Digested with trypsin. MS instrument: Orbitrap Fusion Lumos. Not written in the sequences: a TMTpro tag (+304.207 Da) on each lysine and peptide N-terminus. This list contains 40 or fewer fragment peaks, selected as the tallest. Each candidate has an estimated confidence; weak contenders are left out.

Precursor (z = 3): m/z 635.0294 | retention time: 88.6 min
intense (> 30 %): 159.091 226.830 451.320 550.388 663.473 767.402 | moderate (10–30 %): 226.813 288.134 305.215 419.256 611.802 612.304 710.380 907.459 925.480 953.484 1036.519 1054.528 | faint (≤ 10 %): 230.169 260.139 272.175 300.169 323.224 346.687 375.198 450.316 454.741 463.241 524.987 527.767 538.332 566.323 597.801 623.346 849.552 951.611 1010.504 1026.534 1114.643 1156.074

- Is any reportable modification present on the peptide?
  No reportable modification.

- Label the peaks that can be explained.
  451.320,y1 +K
550.388,y2 +V
663.473,y3 +L
849.552,y4 +W
419.256,b1 +N
566.323,b2 +F
623.346,b3 +G
710.380,b4 +S
767.402,b5 +G
953.484,b6 +W
1054.528,b7 +T
1036.519,b7-18
538.332,a2
925.480,a6
1026.534,a7
260.139,WT-28 internal
272.175,WL-28 internal
288.134,WT internal
300.169,WL internal
159.091,immonium W
305.215,cleaved tag

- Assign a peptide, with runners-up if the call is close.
  NFGSGWTWLVK
Confidence: confident, 99%

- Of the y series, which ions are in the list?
  y1, y2, y3 and y4.

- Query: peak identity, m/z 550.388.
  The m/z 550.388 peak is y2, meaning the last 2 residues (VK), charge 1+.

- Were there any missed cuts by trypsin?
  Count: 0.